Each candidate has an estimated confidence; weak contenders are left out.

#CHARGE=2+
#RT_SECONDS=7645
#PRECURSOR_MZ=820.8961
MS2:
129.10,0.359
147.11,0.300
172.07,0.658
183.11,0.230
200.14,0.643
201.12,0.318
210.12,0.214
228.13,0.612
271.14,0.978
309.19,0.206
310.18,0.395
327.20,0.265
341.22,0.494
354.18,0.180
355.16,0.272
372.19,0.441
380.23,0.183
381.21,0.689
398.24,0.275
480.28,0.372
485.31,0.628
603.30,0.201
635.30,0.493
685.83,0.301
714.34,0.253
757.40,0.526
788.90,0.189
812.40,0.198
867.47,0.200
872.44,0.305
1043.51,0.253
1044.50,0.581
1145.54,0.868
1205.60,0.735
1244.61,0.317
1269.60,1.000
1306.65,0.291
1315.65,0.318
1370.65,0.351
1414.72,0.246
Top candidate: NGVTPESIEEM[+15.9949]YKK
How sure: 90%
Modified residues: oxidation on M11 | Elemental formula: C70H113N17O26S | Intensity explained: 44% | Bonds covered: 6 of 13 | Source protein: Large ribosomal subunit protein uL18 (rpl5a, Q7ZUI0) | Protein positions: 229-242 | Species: Danio rerio | Neutral mass: 1639.778 Da | Order not fixed by the main ion series: N1-G2, P5-E6, S7-E9, E10-K13
Assignments:
m/z 129.10: y(1)-18
m/z 147.11: y(1)
m/z 172.07: b(2)
m/z 271.14: b(3)
m/z 354.18: b(4)-18
m/z 355.16: b(4)-17
m/z 372.19: b(4)
m/z 603.30: y(10)-64(2+)
m/z 635.30: y(10)(2+)
m/z 685.83: y(11)(2+)
m/z 714.34: y(5)
m/z 788.90: p-64(2+)
m/z 1043.51: y(8)
m/z 1205.60: y(10)-64
m/z 1269.60: y(10)
m/z 1306.65: y(11)-64
m/z 1370.65: y(11)
Another precursor seems to contribute: QVVAVTGDGTNDGPALK [z=2] - b(2) 228.13, b(3) 327.20, b(4) 398.24, y(5) 485.31, y(9) 872.44, y(11) 1044.50, y(12) 1145.54, y(13) 1244.61, y(14) 1315.65, y(15) 1414.72

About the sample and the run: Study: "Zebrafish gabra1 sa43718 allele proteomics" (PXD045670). Sample source (organism): Danio rerio. TCA precipitation, PreOmics iST tryptic digestion, C18 nanoLC (180 min gradient), Q Exactive Plus DDA top10 positive mode, label-free spectral counts. Digestion was done with trypsin.